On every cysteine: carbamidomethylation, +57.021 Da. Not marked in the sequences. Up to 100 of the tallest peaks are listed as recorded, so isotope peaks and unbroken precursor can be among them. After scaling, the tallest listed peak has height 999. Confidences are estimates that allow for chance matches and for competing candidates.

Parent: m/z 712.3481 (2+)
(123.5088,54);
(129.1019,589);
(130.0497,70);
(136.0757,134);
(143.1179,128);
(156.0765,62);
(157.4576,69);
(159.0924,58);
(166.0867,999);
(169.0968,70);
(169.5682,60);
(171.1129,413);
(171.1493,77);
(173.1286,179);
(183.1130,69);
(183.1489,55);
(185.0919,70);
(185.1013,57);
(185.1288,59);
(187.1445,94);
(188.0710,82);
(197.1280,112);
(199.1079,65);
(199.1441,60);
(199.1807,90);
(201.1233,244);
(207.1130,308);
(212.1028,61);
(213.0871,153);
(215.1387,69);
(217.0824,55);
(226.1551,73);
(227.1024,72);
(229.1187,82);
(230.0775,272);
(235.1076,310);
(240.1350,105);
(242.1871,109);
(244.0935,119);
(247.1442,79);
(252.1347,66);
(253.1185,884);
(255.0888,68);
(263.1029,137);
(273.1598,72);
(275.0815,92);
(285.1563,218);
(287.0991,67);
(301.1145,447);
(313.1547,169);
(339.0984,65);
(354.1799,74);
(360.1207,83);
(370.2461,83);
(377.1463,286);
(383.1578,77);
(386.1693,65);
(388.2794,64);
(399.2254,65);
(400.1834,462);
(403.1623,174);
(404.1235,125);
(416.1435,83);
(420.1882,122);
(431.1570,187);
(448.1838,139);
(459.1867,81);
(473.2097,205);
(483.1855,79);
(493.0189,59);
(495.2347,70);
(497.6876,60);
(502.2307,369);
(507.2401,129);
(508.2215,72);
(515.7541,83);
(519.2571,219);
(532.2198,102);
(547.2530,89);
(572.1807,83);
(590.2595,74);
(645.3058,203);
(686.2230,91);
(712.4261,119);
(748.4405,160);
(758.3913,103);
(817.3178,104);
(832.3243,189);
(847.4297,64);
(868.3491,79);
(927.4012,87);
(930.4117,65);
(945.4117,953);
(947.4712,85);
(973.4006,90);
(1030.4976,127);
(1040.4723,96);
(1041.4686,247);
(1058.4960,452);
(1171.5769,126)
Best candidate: IKQCDQGDLISF
Reliability: 0.99
Modifications: only the fixed ones
Calculated monoisotopic mass: 1422.6813 Da
Mass error: +0.2 ppm
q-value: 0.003
Source protein: ATP-dependent Clp protease ATP-binding subunit clpX-like, mitochondrial (CELE_K07A3.3, Q65XY4)
Neutral mass: 1422.682 Da
Cleavage: one end was not made by the enzyme
Assigned peaks: 166.0867 = y1 | 235.1076 = y2-H2O | 242.1871 = b2 | 253.1185 = y2 | 301.1145 = internal-DQG | 370.2461 = b3 | 399.2254 = internal-GDLI | 404.1235 = internal-QCD | 416.1435 = internal-DQGD | 473.2097 = b8++ | 532.2198 = internal-KQCD | 645.3058 = b5 | 927.4012 = b8-H2O | 945.4117 = b8 | 1030.4976 = a9 | 1041.4686 = b9-NH3 | 1058.4960 = b9 | 1171.5769 = b10

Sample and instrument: Derived from Caenorhabditis elegans. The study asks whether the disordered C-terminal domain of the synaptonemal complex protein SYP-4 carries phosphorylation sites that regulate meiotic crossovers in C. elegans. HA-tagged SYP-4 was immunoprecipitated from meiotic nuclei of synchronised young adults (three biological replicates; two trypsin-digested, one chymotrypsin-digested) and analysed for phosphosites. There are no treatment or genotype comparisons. Experimental condition: strain: syp-4::ha(ie29); gfp::cosa-1(meIs8); genotype: HA-tagged SYP-4, GFP-tagged COSA-1; material: meiotic nuclei from germline; time: young adult (48 hours after L1); medium: peptone-enriched nematode growth medium with E. coli OP50; treatment: bait: anti-HA antibody (SYP-4::HA); extract: anti-HA immunoprecipitation, in-gel digestion. Proteins were proteolysed with chymotrypsin.